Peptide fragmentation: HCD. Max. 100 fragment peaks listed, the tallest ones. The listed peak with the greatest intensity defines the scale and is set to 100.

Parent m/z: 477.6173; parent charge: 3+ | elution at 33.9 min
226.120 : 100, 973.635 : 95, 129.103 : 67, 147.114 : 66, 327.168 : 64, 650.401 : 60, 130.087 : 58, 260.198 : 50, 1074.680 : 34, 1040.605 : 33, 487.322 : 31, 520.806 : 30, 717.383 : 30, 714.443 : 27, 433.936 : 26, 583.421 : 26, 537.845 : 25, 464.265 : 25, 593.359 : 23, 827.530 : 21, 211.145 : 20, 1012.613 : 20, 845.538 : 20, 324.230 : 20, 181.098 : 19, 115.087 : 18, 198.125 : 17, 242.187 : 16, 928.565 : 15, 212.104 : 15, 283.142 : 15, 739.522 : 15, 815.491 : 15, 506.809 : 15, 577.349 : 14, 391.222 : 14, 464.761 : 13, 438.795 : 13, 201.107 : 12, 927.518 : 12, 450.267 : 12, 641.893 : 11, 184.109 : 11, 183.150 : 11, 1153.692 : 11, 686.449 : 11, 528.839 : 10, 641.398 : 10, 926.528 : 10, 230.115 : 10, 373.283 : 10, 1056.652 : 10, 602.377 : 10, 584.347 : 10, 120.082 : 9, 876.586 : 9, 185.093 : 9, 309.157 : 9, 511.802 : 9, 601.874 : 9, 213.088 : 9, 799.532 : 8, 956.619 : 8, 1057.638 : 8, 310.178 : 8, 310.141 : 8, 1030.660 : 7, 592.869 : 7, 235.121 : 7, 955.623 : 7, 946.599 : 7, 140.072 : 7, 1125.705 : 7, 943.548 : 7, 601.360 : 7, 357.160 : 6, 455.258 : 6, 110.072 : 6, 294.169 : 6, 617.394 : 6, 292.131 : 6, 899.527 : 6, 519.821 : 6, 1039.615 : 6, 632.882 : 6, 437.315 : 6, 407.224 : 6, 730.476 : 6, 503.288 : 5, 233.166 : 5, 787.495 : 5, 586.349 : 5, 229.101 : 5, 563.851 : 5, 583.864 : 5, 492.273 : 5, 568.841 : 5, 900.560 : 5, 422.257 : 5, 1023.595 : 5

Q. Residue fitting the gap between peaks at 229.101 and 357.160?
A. Taking the difference yields 128.059, in agreement with glutamine (Q), residue mass 128.059.

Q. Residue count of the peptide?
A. 12 amino acid residues.

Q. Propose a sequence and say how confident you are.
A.
1) MPQTPHRPLILK	99%

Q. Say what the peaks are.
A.
mz,ion
147.114,y1
260.198,y2
373.283,y3
583.421,y5
739.522,y6
876.586,y7
438.795,y7^2
973.635,y8
487.322,y8^2
1074.680,y9
537.845,y9^2
601.874,y10^2
650.401,y11^2
433.936,y11^3
229.101,b2
357.160,b3
129.103,y1-H2O
130.087,y1-NH3
242.187,y2-H2O
528.839,y9-H2O^2
592.869,y10-H2O^2
593.359,y10-NH3^2
641.398,y11-H2O^2
641.893,y11-NH3^2
201.107,a2
309.157,int. PQT-H2O
324.230,int. PLI
327.168,int. PQT
391.222,int. PHR
437.315,int. PLIL
492.273,int. TPHR
601.360,int. PHRPL
714.443,int. PHRPLI
717.383,int. PQTPHR
110.072,imm(H)
602.377,y10^2+i